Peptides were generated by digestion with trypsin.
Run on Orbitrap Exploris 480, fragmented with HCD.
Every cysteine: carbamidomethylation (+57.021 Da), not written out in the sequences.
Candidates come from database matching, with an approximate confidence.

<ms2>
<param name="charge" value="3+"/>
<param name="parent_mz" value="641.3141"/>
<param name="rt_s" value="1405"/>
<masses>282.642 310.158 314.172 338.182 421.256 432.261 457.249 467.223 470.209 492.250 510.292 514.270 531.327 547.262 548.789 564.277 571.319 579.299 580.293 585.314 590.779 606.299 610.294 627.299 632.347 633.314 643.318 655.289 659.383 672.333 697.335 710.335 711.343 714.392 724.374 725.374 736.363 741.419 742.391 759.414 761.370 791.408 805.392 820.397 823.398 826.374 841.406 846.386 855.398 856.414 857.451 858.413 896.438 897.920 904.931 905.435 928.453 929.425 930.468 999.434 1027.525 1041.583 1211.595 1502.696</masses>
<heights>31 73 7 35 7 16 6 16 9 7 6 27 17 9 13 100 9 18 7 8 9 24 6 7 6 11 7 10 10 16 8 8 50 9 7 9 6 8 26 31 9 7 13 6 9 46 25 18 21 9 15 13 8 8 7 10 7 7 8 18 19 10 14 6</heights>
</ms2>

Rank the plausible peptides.
LVAHTGYK[+226.0776]DFPEYR
Estimated confidence: 0.90

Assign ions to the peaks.
y4 564.28, y5 711.34, y6 826.37, y2 338.18, y4^2+ 282.64, b7 742.39, b9^2+ 606.30, y12^2+ 855.40, y12-H2O^2+ 846.39, y3 467.22, b9 1211.60, b8^2+ 548.79, y13^2+ 13C 905.44, y4-NH3 547.26, int K[+226.0776]D 470.21, a7 714.39, y7^2+ 590.78, y13^2+ 904.93, b4 421.26, b7-H2O 724.37

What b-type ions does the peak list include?
b4, b7, b8 and b9.

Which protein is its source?
Deoxyhypusine synthase (BHS09_08380, A0AAE6KRD1), residues 84 to 97.

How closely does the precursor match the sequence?
m/z calculated: 641.3137. Resulting error: +0.6 ppm.

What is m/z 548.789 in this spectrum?
The peak at m/z 548.789 is the ion b8^2+, which here means the first 8 residues (LVAHTGYK), charge 2+.